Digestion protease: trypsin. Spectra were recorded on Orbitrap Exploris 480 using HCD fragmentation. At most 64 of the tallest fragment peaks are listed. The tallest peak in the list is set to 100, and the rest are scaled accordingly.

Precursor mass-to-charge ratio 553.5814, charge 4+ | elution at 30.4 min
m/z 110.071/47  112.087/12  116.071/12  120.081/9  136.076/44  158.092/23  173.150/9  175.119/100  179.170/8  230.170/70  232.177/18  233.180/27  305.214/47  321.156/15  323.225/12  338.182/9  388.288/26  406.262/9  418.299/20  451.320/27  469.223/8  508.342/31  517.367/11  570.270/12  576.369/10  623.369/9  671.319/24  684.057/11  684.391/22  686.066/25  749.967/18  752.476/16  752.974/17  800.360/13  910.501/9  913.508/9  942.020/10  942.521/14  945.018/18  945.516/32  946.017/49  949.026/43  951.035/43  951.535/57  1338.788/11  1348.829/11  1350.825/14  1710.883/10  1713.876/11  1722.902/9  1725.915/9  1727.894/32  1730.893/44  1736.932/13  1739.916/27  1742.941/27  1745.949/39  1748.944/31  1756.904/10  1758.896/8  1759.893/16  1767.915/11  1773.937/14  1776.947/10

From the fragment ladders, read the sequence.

The precursor ion at m/z 553.5814 carries charge 4+, so its neutral mass is 2210.296 Da.

From the C-terminus, the y series, with water plus one proton (19.018) as its origin:
y1 175.119: +156.101 = R
y2 338.182: +163.063 = Y
y3 469.223: +131.041 = M
y4 570.270: +101.047 = T
y5 671.319: +101.049 = T
y6 800.360: +129.041 = E
Delta mass, final y ion to intact peptide (MH+): 1410.94 = a gap of unknown composition

That gives <gap 1410.94>ETTMYR; these steps do not settle the rest.

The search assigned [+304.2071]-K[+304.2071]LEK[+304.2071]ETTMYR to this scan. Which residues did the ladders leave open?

[+304.2071]-K[+304.2071]LEK[+304.2071] weighs 1410.938, for the gap of 1410.94.
Peptide mass: 2210.291 Da (calculated).

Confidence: 0.98
Annotation: 175.12: y1, 338.18: y2, 469.22: y3, 570.27: y4, 671.32: y5, 800.36: y6, 158.09: y1-17, 321.16: y2-17, 112.09: imm R-17, 136.08: imm Y, 305.21: whole tag